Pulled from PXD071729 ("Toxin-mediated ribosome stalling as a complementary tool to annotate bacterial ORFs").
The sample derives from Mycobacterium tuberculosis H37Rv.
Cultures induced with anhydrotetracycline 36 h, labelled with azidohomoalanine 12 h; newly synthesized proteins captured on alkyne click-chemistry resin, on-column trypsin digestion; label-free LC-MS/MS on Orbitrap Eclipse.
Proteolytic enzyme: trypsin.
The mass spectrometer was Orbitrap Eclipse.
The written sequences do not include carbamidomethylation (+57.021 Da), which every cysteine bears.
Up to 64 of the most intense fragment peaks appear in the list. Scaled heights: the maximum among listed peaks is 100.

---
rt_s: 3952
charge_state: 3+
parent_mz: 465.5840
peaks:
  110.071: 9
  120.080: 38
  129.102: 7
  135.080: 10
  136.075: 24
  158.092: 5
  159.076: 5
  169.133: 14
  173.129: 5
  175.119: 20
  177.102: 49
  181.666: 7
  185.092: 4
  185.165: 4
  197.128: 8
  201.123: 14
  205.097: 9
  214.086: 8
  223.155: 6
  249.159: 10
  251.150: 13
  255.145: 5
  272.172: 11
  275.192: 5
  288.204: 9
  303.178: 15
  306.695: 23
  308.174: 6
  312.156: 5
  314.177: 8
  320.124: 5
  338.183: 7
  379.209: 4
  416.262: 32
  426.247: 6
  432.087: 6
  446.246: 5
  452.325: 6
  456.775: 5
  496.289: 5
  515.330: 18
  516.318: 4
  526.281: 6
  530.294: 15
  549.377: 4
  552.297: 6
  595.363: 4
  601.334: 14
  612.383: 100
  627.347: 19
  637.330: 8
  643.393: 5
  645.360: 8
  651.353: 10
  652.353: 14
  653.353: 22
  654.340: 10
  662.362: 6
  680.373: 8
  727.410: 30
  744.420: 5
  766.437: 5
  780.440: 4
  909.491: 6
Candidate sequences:
#1 ASDIVENAGHIIR (90%)
Molecular formula: C59H99N19O20; Calculated monoisotopic mass: 1393.7314 Da; Precursor mass error: -0.9 ppm; Protein: Uncharacterized protein (Rv1893, O07739); Protein positions: 23-35; Order not fixed by the main ion series: D3-V5, N7-A8, G9-I11
Interpreted peaks:
653.353,y12-18^2+
175.119,y1
110.071,immonium H
288.204,y2
662.362,y12^2+
909.491,y8
159.076,b2
158.092,y1-17
446.246,y8-18^2+
780.440,y7
595.363,y5